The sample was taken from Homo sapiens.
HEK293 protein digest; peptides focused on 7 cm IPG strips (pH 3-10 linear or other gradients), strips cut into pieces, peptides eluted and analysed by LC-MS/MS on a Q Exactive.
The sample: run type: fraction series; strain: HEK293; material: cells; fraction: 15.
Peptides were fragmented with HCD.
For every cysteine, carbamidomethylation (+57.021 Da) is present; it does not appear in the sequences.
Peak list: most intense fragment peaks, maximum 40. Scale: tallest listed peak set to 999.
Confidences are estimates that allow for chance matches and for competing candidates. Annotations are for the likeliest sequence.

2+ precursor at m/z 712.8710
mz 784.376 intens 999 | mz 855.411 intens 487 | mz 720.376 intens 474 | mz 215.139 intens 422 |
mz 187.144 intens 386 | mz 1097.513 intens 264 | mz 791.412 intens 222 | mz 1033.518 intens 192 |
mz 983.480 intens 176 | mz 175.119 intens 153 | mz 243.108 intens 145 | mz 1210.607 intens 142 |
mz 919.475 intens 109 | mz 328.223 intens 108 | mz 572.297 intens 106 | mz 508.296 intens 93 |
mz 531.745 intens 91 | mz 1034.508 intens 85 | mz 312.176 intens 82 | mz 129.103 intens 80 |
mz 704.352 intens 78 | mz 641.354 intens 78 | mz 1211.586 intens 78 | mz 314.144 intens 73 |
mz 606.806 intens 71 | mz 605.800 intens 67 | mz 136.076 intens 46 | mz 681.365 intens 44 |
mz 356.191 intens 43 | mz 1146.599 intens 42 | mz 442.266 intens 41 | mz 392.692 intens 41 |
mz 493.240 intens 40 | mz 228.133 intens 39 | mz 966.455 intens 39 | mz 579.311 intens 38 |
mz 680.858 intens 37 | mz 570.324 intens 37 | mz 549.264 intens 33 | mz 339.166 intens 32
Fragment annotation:
mz,ion
175.12,y1
312.18,y2
572.30,y4
784.38,y6
392.69,y6^2+
855.41,y7
983.48,y8
1097.51,y9
549.26,y9^2+
1210.61,y10
605.80,y10^2+
215.14,b2
328.22,b3
442.27,b4
570.32,b5
641.35,b6
508.30,y4-CH4SO
720.38,y6-CH4SO
791.41,y7-CH4SO
919.48,y8-CH4SO
966.46,y8-NH3
1033.52,y9-CH4SO
1146.60,y10-CH4SO
187.14,a2
704.35,prec-NH3^2+
228.13,LN internal
243.11,NQ internal
314.14,NQA internal
356.19,LNQ internal
Proposed peptide: TLLNQAPDM(+15.99)LHR (99%)
Formula: C60H101N19O19S
Calculated mass: 1423.7242 Da
Mass error: +2.3 ppm
Explained intensity: 89%
Bond coverage: 8 of 11
Organism: Homo sapiens
Observed mass: 1423.727 Da